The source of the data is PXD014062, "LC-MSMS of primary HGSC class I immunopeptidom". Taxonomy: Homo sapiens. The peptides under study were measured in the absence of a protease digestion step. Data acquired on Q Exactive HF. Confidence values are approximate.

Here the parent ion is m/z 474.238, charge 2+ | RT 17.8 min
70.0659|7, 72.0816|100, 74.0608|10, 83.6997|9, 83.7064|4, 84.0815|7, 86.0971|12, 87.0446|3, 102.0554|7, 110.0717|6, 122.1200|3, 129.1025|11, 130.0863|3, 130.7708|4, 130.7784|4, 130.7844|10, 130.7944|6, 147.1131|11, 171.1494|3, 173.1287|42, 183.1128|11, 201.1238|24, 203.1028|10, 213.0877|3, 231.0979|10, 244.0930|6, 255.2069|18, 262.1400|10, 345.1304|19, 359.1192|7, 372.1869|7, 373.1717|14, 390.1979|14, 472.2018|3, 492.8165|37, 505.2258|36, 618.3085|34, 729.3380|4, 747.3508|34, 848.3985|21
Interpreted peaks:
m/z 147.11: y1 +K
m/z 262.14: y2 +D
m/z 390.20: y3 +Q
m/z 505.23: y4 +D
m/z 618.31: y5 +I
m/z 747.35: y6 +E
m/z 848.40: y7 +T
m/z 201.12: b2 +VT
m/z 129.10: y1-H2O
m/z 130.09: y1-NH3
m/z 372.19: y3-H2O
m/z 373.17: y3-NH3
m/z 729.34: y6-H2O
m/z 183.11: b2-H2O
m/z 173.13: a2
m/z 203.10: int(TE-CO)
m/z 213.09: int(TE-H2O)
m/z 231.10: int(TE)
m/z 244.09: int(DQ)
m/z 359.12: int(DQD)
m/z 472.20: int(IDQD)
m/z 72.08: imm V
m/z 74.06: imm T
m/z 84.08: imm K-NH3
m/z 86.10: imm L/I
m/z 102.06: imm E
Assignment: VTEIDQDK (0.99)
PTMs: none
Chemical formula: C39H66N10O17
Theoretical neutral mass: 946.4607 Da
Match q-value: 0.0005
Source protein: Filamin-A (FLNA, P21333)
Stretches of unproven order: none